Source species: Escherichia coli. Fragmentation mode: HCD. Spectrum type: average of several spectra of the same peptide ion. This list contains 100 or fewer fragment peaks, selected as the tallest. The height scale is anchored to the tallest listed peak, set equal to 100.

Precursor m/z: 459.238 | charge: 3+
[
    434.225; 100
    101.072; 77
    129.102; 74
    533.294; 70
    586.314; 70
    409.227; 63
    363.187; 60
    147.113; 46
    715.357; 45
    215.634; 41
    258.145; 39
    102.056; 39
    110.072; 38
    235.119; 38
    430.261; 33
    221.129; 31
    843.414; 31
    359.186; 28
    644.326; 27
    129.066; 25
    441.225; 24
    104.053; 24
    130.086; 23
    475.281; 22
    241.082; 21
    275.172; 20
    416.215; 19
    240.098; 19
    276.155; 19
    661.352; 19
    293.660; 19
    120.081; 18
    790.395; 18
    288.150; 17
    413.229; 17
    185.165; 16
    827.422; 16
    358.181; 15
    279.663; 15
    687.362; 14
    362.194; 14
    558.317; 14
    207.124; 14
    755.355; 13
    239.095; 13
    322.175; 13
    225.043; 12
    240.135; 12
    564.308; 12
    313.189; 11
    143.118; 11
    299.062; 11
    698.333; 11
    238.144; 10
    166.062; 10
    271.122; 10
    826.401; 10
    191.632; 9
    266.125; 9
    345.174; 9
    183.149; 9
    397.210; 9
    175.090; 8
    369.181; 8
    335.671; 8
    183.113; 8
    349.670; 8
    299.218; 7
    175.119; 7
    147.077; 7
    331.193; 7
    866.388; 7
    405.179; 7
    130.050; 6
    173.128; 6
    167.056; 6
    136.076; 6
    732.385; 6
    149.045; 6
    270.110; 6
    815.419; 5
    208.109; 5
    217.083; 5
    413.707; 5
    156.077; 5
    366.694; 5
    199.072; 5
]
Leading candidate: MRAVQEQVASEK (prob. 0.99)
Modified residues: none | Chemical formula: C56H98N18O20S | Bond coverage: 9 of 11 | Order not shown by the fragments: M1-R2, V4-Q5
Peaks accounted for: 434.23 y4, 101.07 immonium Q, 129.10 y1-H2O, 533.29 y5, 586.31 b5, 363.19 y3, 147.11 y1, 715.36 b6, 258.15 y2-H2O, 102.06 immonium E, 843.41 b7, 359.19 b3, 644.33 y6-NH3, 441.23 b4-NH3, 104.05 immonium M, 130.09 y1-NH3, 416.22 y4-H2O, 276.16 y2, 661.35 y6, 293.66 b5^2+, 790.40 y7, 288.15 b2, 358.18 b6^2+, 687.36 a6, 558.32 a5, 322.18 y6-H2O^2+, 698.33 b6-NH3, 271.12 b2-NH3, 345.17 y3-H2O, 349.67 b6-NH3^2+, 815.42 a7, 217.08 SE internal, 199.07 SE-H2O internal